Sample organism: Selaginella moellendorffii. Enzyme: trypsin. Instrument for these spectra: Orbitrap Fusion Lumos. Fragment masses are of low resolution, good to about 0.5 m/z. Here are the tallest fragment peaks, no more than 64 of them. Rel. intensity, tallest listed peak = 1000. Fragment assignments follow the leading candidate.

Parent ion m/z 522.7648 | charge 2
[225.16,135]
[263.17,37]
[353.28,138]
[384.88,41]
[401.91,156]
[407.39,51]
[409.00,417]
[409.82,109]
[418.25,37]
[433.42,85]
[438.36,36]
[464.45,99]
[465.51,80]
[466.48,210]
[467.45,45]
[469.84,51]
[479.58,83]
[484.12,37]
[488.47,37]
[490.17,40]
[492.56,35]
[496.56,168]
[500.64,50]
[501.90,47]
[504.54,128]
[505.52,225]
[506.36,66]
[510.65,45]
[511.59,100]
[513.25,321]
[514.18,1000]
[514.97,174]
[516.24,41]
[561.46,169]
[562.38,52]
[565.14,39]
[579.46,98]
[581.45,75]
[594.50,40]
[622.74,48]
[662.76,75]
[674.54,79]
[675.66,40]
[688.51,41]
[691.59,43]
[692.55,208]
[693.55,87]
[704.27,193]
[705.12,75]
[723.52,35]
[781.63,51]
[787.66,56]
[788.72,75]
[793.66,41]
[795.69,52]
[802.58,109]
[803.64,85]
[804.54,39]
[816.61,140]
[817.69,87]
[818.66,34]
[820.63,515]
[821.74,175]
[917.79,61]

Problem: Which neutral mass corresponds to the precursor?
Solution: The value is 1043.515 Da, the product of (m/z − 1.00728) and 2.

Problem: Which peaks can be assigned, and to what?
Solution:
m/z 464.45: y4
m/z 579.46: y5
m/z 692.55: y6
m/z 820.63: y7
m/z 479.58: y8++
m/z 225.16: b2
m/z 353.28: b3
m/z 466.48: b4
m/z 581.45: b5
m/z 723.52: b7
m/z 561.46: y5-H2O
m/z 674.54: y6-H2O
m/z 802.58: y7-H2O
m/z 401.91: y7-H2O++
m/z 438.36: a4
m/z 514.18: parent-H2O++
m/z 467.45: b4 isotope
m/z 675.66: y6-H2O isotope
m/z 693.55: y6 isotope
m/z 821.74: y7 isotope

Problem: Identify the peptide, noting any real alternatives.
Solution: SHQLDAAFR
Certainty: 0.99
Could also be: n/a

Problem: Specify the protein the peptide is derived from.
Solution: glutamine--tRNA ligase (SELMODRAFT_168502, D8R589), residues 84 to 92 (other genes whose proteins hold it: 1).

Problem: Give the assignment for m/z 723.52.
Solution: The ion at m/z 723.52 is b7, corresponding to the first 7 residues (SHQLDAA), charge 1+.

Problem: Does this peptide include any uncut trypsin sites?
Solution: None were missed.

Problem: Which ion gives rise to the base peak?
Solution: What appears at m/z 514.18 is parent-H2O++, namely the whole peptide after loss of water.